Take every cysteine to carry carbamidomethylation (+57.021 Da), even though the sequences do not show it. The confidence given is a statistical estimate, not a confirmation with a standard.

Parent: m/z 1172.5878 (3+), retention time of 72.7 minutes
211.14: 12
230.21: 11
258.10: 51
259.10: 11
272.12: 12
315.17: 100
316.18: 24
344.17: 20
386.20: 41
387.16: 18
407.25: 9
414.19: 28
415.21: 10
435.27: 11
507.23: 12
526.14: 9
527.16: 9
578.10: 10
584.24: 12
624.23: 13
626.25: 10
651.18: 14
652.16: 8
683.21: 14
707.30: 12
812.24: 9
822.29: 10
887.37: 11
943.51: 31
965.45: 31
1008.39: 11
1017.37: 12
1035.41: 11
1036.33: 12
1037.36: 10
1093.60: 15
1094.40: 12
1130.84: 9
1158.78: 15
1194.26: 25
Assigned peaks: 435.27 = y3 +LFR; 651.18 = y5 +SE; 887.37 = y7 +HV; 1036.33 = y18^2; 1093.60 = y19^2 +N(+0.98); 258.10 = b2 +AW; 315.17 = b3 +G; 414.19 = b4 +V; 624.23 = b6 +PI; 1194.26 = b22^2; 230.21 = a2; 386.20 = a4; 415.21 = b4+i
Hits: {"AWGVPIPVFYAEN(+0.98)GEPVITDETIEHVSELFR": "about even, 40%"}

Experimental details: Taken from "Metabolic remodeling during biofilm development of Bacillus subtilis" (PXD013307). The sample is from Bacillus subtilis subsp. subtilis NCIB 3610 = ATCC 6051 = DSM 10. The sample: strain: NCIB 3610; material: pellicle biofilm cells; time: 32 h. Enzyme used for proteolysis: trypsin. Tandem mass spectra were obtained by HCD. Fragments were measured at unit resolution, so match them within 0.5 m/z.